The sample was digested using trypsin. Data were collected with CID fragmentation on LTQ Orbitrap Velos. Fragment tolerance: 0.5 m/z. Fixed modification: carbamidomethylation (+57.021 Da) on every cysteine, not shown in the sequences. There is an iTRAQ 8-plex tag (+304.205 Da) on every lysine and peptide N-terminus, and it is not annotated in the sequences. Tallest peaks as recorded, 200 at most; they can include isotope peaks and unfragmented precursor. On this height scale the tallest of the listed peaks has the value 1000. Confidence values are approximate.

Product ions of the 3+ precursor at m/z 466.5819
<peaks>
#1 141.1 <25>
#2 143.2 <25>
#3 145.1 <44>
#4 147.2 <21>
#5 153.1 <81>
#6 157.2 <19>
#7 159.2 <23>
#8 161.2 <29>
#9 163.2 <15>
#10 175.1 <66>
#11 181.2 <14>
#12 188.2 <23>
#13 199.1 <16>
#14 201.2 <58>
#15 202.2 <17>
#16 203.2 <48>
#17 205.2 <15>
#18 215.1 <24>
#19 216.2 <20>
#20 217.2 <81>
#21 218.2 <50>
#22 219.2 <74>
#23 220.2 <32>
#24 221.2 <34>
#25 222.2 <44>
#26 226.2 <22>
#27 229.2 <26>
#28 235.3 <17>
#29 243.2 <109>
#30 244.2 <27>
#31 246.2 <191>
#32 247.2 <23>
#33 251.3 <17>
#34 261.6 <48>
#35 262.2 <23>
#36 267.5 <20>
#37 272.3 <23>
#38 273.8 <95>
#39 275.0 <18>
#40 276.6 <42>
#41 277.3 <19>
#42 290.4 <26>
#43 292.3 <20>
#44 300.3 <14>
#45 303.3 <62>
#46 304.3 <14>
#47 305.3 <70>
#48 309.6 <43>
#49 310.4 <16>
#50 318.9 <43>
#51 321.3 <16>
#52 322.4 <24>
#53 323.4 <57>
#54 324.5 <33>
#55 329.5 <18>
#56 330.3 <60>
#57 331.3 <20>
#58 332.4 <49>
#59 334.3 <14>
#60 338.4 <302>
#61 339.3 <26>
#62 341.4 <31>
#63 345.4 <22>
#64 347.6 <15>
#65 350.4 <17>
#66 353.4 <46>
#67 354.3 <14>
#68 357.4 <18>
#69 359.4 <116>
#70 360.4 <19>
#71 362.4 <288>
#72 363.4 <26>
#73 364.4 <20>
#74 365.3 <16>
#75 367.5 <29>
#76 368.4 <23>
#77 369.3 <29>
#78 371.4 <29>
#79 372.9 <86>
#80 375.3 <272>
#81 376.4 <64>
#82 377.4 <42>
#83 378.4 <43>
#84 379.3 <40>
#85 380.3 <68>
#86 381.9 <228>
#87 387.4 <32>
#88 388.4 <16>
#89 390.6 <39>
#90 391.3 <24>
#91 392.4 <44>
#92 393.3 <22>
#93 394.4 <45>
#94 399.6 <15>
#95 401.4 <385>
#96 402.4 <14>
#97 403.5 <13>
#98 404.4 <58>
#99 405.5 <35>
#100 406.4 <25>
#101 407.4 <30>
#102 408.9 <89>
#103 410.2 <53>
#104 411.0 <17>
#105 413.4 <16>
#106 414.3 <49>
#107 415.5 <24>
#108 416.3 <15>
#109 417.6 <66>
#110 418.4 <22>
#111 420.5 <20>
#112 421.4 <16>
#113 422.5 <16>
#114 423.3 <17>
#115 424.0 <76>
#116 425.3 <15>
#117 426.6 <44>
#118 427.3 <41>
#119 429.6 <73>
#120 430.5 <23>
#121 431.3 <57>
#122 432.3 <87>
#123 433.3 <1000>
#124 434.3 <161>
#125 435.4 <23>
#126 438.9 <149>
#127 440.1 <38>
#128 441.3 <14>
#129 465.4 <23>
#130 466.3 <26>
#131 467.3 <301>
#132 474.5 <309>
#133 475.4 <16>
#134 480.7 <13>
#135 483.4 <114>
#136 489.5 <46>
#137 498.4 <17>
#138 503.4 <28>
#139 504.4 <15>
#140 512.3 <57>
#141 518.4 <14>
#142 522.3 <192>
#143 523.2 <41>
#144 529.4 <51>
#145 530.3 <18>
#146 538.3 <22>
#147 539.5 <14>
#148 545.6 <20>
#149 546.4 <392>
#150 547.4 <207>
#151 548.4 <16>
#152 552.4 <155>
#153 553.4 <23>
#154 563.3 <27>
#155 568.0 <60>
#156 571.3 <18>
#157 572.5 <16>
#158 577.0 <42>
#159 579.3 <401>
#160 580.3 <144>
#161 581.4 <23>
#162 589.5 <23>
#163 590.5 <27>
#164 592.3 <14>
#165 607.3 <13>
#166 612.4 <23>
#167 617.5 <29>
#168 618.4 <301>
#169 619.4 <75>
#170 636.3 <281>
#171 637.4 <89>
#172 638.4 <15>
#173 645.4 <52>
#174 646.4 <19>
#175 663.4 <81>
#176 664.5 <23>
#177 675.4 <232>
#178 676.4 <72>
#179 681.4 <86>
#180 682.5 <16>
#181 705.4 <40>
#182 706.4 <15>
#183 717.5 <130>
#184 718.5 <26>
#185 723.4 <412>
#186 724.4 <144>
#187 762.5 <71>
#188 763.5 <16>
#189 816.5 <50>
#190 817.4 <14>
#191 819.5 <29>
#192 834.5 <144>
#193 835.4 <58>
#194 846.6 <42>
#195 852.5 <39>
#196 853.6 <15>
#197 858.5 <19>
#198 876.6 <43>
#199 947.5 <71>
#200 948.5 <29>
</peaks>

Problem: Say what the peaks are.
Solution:
175.1  y1 +R
246.2  y2 +A
375.3  y3 +E
522.3  y4 +F
579.3  y5 +G
636.3  y6 +G
723.4  y7 +S
362.4  y7^2
852.5  y8 +E
483.4  y9^2 +L
433.3  b1 +Q
217.2  b1^2
546.4  b2 +L
675.4  b3 +E
338.4  b3^2
762.5  b4 +S
381.9  b4^2
819.5  b5 +G
876.6  b6 +G
438.9  b6^2
834.5  y8-H2O
474.5  y9-H2O^2
401.4  b5-H2O^2
376.4  y3+i
434.3  b1+i
523.2  y4+i
580.3  y5+i
637.4  y6+i
676.4  b3+i
724.4  y7+i
763.5  b4+i
853.6  y8+i

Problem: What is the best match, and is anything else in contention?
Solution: QLESGGFEAR
P(correct): 99%

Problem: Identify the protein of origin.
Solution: Exocyst complex component 8 (Exoc8, O54924, Rattus norvegicus), residues 12 to 21.

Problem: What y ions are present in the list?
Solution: y1, y2, y3, y4, y5, y6, y7, y8 and y9.

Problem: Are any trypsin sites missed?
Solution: There are none.